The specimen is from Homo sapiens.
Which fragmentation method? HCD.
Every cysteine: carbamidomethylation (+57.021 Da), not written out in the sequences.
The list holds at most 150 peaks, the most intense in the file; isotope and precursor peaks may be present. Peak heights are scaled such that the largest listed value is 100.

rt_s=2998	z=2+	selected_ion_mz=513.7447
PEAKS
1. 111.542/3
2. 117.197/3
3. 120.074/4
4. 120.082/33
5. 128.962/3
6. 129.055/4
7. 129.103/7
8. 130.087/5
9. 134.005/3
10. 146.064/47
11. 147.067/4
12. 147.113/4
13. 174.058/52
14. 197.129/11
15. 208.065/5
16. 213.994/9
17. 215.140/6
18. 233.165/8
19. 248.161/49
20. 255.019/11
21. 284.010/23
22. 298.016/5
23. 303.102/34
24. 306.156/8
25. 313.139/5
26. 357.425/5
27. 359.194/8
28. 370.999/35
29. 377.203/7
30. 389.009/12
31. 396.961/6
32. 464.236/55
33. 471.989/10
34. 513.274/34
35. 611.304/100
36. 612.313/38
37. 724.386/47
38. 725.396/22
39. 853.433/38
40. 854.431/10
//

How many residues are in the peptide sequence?
A total of 8 residues.

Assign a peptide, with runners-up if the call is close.
(+42.01)-MEIFSETK 99%

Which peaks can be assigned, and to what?
y(1)+ = 147.113; y(2)+ = 248.161; y(3)+ = 377.203; y(4)+ = 464.236; y(5)+ = 611.304; y(5)++ = 306.156; y(6)+ = 724.386; y(7)+ = 853.433; b(1)+ = 174.058; b(2)+ = 303.102; y(1)-H2O+ = 129.103; y(1)-NH3+ = 130.087; y(3)-H2O+ = 359.194; a(1)+ = 146.064; immonium F = 120.082; a(1)+ isotope = 147.067; y(6)+ isotope = 725.396; y(7)+ isotope = 854.431

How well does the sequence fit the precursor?
A theoretical m/z of 513.7443 puts the error at +0.9 ppm.

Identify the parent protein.
Meiotic nuclear division protein 1 homolog (MND1, Q9BWT6), residues 17 to 24.